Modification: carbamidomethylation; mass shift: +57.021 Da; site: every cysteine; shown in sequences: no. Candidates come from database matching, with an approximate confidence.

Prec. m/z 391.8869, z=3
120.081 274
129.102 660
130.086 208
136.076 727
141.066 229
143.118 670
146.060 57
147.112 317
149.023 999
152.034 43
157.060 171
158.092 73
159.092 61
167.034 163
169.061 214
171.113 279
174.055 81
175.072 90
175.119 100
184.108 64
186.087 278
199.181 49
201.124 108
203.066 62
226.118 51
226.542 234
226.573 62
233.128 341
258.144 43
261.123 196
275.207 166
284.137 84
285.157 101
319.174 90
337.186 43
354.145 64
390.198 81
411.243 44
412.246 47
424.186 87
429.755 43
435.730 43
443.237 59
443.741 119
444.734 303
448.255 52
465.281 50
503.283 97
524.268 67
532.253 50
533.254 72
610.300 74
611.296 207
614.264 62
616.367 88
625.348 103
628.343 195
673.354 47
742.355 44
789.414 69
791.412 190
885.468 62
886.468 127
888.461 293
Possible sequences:
1. SDINKIINEK | good, 90%
Mods: none; Elemental formula: C50H88N14O18; Explained intensity: 17%; Backbone bonds with an ion: 6 of 9; Protein match: Dipeptidase, putative (Ferpe_1227, H9UCS2); Residues: 2-11; Species: Fervidobacterium pennivorans; Observed mass: 1172.639 Da; Stretches of unproven order: S1-D2, N4-K5, N8-E9
Matched peaks: 129.102 y1-H2O | 130.086 y1-NH3 | 147.112 y1 | 175.072 a2 | 203.066 b2 | 258.144 y2-H2O | 390.198 y3 | 429.755 y7(2+) | 503.283 y4 | 616.367 y5

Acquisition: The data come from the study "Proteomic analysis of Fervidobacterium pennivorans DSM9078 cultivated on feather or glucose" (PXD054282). organism=Fervidobacterium pennivorans DSM 9078. The sample: strain: DSM 9078; genome: CP003260. Proteins were proteolysed with trypsin. Data acquired on Orbitrap Exploris 480.